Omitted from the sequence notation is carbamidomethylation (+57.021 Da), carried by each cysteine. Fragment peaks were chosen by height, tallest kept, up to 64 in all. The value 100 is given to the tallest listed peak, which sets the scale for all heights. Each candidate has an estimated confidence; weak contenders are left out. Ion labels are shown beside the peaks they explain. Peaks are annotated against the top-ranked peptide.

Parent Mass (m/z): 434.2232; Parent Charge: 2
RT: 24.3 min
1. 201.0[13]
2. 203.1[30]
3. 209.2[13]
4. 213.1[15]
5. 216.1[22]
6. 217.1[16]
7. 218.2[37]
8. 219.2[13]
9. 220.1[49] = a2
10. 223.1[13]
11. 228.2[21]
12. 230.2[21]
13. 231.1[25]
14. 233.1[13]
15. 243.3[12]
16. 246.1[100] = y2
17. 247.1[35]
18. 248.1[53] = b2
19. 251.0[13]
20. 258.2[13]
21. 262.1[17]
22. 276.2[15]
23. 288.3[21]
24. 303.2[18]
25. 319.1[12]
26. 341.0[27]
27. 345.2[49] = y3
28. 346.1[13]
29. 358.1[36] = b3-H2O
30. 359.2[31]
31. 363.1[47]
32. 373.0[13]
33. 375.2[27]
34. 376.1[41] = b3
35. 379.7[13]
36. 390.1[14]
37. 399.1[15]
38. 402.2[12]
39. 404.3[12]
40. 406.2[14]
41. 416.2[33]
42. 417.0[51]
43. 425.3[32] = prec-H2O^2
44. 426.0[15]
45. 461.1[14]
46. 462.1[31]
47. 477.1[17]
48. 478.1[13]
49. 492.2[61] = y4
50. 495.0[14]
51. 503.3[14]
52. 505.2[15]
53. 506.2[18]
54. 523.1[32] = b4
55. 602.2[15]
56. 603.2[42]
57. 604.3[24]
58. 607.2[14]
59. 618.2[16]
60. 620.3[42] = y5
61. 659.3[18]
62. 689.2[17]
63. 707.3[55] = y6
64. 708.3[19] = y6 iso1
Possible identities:
#1 CSQFVVK, confident
Modifications: only the fixed ones
Molecular formula: C38H62N10O11S
Calculated monoisotopic mass: 866.4320 Da
Intensity explained: 36%
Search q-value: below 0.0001
Protein's organism: Bacillus subtilis
Precursor neutral mass: 866.432 Da
Order taken from the database: V6-K7

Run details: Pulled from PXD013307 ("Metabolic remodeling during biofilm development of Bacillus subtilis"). The sample derives from Bacillus subtilis subsp. subtilis NCIB 3610 = ATCC 6051 = DSM 10. Sample conditions: strain: NCIB 3610; material: pellicle biofilm cells; time: 28 h. The digesting enzyme was trypsin. Fragmentation method: HCD. MS2 resolution: low (0.5 m/z tolerance).